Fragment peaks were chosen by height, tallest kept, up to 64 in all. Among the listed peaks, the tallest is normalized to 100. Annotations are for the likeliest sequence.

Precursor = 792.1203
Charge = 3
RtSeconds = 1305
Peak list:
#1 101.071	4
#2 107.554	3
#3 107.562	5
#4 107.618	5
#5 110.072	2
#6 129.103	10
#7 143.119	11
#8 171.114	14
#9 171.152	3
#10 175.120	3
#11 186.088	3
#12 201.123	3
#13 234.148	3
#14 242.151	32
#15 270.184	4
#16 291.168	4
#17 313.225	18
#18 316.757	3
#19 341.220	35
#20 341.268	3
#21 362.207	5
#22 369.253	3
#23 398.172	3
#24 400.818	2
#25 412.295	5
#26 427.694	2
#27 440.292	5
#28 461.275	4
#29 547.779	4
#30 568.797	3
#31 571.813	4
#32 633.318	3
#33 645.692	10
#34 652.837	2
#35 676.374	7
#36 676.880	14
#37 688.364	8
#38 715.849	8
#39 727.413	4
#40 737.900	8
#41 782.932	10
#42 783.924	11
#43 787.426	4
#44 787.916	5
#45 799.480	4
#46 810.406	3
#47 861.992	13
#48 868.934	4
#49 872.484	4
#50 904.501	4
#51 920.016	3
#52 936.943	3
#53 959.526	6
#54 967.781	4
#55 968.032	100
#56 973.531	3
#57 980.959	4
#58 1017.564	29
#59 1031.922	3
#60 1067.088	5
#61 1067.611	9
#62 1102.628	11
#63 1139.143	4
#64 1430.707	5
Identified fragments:
ion	m/z
y2	234.148
y3	291.168
y4	362.207
y5	461.275
y9	799.480
y17^2+	861.992
y19^2+	968.032
y20^2+	1017.564
y21^2+	1067.088
y22^2+	1102.628
b2	171.114
b3	242.151
b4	341.220
b5	440.292
b17^2+	872.484
y1-H2O	129.103
y19-NH3^2+	959.526
a2	143.119
a4	313.225
a5	412.295
internal AVV	270.184
Imm-H	110.072
Peptide candidates:
  VAAVVPDSAHRPIVYPAAVVAGSK: 0.90
Elemental formula: C108H176N30O30 | Matched intensity: 62% | Backbone bonds with an ion: 11 of 23 | Organism: Acididesulfobacillus acetoxydans | Residues the ladder does not order: V1-A2, P6-D7, S8-Y15, P16-A17, A18-V19, S23-K24

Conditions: Sample origin: Acididesulfobacillus acetoxydans. Recorded for this sample: strain: DSM 29876; material: cells; medium: anoxic basal medium with glycerol and yeast extract; time: mid-exponential phase; treatment: nitrate as electron acceptor (20 mM nitrate). The proteins had been digested by trypsin. Fragment spectra were generated by HCD and measured on Orbitrap Exploris 480.